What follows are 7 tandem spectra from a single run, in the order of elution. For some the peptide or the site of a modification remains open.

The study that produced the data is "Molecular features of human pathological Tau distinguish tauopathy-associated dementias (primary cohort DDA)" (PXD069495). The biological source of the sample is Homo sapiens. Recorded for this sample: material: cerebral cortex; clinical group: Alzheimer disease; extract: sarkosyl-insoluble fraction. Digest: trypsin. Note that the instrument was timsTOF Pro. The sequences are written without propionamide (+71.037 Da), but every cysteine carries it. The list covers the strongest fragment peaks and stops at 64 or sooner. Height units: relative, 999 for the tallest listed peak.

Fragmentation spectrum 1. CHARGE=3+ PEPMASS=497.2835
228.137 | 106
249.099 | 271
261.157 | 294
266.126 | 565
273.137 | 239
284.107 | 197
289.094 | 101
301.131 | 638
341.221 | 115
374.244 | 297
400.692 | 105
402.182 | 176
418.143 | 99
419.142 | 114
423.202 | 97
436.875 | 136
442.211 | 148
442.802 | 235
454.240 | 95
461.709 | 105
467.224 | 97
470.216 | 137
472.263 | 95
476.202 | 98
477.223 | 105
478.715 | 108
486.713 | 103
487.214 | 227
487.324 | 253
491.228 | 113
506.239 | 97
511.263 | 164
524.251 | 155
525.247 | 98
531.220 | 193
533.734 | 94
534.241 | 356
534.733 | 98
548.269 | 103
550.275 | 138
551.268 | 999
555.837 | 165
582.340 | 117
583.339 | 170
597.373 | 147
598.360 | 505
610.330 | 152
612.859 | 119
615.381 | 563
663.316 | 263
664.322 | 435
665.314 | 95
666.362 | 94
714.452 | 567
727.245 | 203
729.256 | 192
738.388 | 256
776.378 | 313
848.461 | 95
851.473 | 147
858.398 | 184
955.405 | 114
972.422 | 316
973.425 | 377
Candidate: HQPGGGK(+114.04)VQIINK
Certainty: 90%
Assigned peaks: 714.45 y6+, 266.13 b2+, 615.38 y5+, 598.36 y5-NH3+, 534.24 b6+, 776.38 b7+, 374.24 y3+, 261.16 y2+, 249.10 b2-NH3+, 487.32 y4+, 402.18 b4-H2O+, 511.26 PGGGK(+114.04) internal, 610.33 PGGGK(+114.04)V internal, 550.28 b10-NH3++, 612.86 y11++, 341.22 VQI internal, 477.22 b5+

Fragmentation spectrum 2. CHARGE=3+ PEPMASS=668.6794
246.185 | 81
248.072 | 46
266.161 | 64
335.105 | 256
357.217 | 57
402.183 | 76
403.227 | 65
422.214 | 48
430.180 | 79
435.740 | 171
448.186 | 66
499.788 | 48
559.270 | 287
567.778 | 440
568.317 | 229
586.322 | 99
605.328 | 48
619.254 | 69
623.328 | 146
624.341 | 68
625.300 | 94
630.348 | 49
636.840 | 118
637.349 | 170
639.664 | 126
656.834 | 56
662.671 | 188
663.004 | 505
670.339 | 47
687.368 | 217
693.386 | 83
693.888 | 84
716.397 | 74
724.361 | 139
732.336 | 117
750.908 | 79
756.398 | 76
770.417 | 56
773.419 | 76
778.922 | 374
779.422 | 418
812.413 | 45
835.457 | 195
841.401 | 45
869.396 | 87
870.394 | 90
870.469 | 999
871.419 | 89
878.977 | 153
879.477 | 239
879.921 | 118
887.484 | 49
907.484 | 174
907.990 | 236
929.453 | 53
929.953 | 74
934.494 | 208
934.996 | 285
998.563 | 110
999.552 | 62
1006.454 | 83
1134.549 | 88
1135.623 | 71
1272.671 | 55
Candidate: unassigned

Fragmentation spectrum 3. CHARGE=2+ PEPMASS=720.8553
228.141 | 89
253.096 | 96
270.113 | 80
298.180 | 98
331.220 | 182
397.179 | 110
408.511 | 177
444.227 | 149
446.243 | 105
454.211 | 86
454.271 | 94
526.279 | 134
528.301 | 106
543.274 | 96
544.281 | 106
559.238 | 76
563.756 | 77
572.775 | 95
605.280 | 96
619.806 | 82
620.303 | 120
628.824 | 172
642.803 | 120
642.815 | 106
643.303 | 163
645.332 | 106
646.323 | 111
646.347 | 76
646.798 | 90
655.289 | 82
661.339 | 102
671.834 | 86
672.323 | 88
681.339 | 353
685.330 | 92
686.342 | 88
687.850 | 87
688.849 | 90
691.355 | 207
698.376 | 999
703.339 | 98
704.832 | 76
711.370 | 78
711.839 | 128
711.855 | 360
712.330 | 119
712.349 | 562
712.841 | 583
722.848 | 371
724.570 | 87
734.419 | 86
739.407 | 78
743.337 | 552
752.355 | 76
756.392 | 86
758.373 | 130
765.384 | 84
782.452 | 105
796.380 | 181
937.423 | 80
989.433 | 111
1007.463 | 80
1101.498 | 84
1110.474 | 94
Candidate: PSLCGVDHTERR
Certainty: 55%
Competing matches: something unlisted (prob. 45%)
Assigned peaks: 698.38 y5+, 712.35 precursor-NH3++, 743.34 b7+, 711.86 precursor-H2O++, 681.34 y5-NH3+, 331.22 y2+, 796.38 y6-NH3+, 628.82 y10++, 444.23 LCGV internal, 620.30 y10-NH3++, 544.28 y4-NH3+, 298.18 b3+, 1110.47 b10+, 672.32 y11++, 454.21 b4-H2O+, 619.81 y10-H2O++, 563.76 y9-NH3++

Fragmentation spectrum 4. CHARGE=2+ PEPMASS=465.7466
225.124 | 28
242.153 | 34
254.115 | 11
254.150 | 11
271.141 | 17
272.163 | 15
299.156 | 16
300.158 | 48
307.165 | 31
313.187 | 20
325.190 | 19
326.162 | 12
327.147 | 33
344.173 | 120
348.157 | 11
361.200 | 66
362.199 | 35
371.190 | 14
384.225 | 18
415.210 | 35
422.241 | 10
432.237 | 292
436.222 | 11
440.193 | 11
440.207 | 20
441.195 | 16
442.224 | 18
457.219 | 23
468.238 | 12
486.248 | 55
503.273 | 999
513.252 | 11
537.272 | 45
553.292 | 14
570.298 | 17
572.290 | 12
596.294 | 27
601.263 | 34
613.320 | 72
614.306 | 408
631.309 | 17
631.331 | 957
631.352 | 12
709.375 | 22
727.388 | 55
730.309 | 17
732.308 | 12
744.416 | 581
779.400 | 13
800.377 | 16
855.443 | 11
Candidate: GELQAAWR
Certainty: 99%
Termini: one end was not made by the enzyme
Assigned peaks: 503.27 y4+, 631.33 y5+, 744.42 y6+, 614.31 y5-NH3+, 432.24 y3+, 344.17 y2-NH3+, 361.20 y2+, 486.25 y4-NH3+, 727.39 y6-NH3+, 300.16 b3+, 415.21 y3-NH3+, 242.15 LQ internal, 457.22 QAAW internal, 313.19 LQA internal, 384.23 LQAA internal, 271.14 QAA internal, 272.16 a3+, 371.19 ELQ internal, 855.44 y7-H2O+

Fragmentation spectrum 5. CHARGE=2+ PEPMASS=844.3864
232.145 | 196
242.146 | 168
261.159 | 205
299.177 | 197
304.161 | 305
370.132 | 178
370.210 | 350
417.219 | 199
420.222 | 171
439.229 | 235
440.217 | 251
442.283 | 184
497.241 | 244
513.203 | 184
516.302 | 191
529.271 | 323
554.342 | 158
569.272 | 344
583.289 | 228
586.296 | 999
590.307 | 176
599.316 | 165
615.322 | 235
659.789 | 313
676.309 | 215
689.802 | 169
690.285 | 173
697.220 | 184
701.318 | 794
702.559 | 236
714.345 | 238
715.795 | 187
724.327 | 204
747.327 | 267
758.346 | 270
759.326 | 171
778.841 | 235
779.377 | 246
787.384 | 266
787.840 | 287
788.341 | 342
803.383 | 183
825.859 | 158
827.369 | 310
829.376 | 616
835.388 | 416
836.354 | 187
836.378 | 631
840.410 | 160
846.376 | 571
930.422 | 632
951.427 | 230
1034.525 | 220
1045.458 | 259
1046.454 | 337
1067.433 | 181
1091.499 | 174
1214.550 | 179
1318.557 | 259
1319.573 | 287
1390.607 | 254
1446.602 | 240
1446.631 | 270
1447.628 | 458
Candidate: LQGASWDTQN(+0.98)GPQER
Certainty: 99%
Assigned peaks: 586.30 y5+, 701.32 y6+, 930.42 y8+, 829.38 y7+, 1447.63 y13+ isotope, 835.39 precursor-H2O++, 370.21 b4+, 569.27 y5-NH3+, 788.34 y14++ isotope, 1046.45 y9+ isotope, 529.27 y4+, 659.79 y11++, 304.16 y2+, 787.84 y14++, 758.35 b7+, 1446.63 y13+, 1045.46 y9+, 1318.56 y11+, 440.22 b5-NH3+, 439.23 b5-H2O+, 778.84 y14-H2O++, 299.18 b3+, 242.15 b2+

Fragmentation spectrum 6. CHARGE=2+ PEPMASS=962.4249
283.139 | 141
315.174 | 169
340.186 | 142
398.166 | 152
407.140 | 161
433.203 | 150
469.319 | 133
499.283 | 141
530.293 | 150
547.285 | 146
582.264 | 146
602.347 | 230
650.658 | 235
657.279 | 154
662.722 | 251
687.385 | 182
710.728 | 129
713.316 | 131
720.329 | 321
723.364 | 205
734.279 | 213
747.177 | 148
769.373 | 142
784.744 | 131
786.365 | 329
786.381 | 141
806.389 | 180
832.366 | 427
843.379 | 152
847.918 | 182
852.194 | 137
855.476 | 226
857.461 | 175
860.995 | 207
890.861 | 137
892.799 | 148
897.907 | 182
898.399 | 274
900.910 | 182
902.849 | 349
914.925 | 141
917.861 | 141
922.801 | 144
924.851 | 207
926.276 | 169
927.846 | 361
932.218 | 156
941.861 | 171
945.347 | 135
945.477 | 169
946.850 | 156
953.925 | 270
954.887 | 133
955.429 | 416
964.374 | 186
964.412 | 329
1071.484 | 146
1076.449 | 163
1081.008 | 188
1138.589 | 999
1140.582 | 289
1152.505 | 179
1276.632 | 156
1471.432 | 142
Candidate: unassigned

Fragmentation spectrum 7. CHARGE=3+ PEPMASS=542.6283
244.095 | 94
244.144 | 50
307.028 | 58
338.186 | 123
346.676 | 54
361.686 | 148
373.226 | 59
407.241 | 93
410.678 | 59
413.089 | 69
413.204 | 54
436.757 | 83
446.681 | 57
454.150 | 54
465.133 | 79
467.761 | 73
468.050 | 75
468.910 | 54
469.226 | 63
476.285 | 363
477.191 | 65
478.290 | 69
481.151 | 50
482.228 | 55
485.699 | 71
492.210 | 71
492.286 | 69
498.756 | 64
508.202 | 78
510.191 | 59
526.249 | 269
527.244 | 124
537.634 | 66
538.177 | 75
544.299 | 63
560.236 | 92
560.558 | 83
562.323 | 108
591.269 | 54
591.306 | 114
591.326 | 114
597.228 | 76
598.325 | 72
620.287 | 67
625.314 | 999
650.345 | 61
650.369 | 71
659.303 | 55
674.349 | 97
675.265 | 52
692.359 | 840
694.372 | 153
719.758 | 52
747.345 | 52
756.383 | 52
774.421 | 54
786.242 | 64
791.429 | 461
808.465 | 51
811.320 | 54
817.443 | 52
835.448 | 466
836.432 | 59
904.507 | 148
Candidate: M(+15.99)AHLGVPIVTDSTLR
Certainty: 95%
Competing matches: MAH(+15.99)LGVPIVTDSTLR (prob. 5%)
Same sequence; the site is what is uncertain.
Termini: one end was not made by the enzyme
Assigned peaks (first sequence): 625.31 b6+, 692.36 y6+, 835.45 b8+, 791.43 y7+, 476.29 y4+, 526.25 b5+, 361.69 b7++, 904.51 y8+, 591.31 y5+, 674.35 y6-H2O+, 407.24 HLGV internal, 467.76 b9++, 492.29 y9-H2O++, 469.23 b4+, 346.68 y6++, 817.44 b8-H2O+